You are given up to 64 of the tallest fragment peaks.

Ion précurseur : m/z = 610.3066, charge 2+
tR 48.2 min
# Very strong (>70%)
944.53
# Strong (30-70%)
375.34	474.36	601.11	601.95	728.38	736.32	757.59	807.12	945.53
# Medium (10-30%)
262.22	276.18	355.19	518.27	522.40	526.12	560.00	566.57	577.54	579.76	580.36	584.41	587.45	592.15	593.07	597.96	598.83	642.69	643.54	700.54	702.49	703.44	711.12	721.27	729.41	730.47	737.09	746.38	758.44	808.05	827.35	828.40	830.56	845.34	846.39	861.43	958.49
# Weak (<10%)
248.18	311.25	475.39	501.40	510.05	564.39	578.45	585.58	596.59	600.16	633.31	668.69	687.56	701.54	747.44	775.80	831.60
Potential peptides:
1. TC[Propionamide]NQDLVLSR (90%)
PTMs: propionamide on C2 | Theoretical neutral mass: 1218.6027 Da | Precursor error: -3.3 ppm | Bond coverage: 8 of 9 | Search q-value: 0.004
Annotated peaks: y8 at 944.53 | parent-H2O++ at 601.11 | y3 at 375.34 | y8 M+1 at 945.53 | b6-H2O at 728.38 | y4 at 474.36 | b2 at 276.18 | y9++ at 560.00 | y6 at 702.49 | y7 at 830.56 | y5 at 587.45 | y2 at 262.22 | b6-H2O M+1 at 729.41 | b7-NH3 at 828.40 | b8 at 958.49 | b4 at 518.27 | b7-H2O at 827.35 | b6 at 746.38 | y6 M+1 at 703.44 | y7 M+1 at 831.60 | a2 at 248.18 | b5 at 633.31 | y4 M+1 at 475.39 | b4-NH3 at 501.40

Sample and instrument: Sampled organism(s): Magallana gigas. Sample conditions: material: gill mitochondria; extract: phosphoprotein-enriched mitochondrial proteins. Peptides were generated by digestion with trypsin. The technique used to fragment the peptides was CID. The fragment scans are low resolution (about ±0.5 m/z).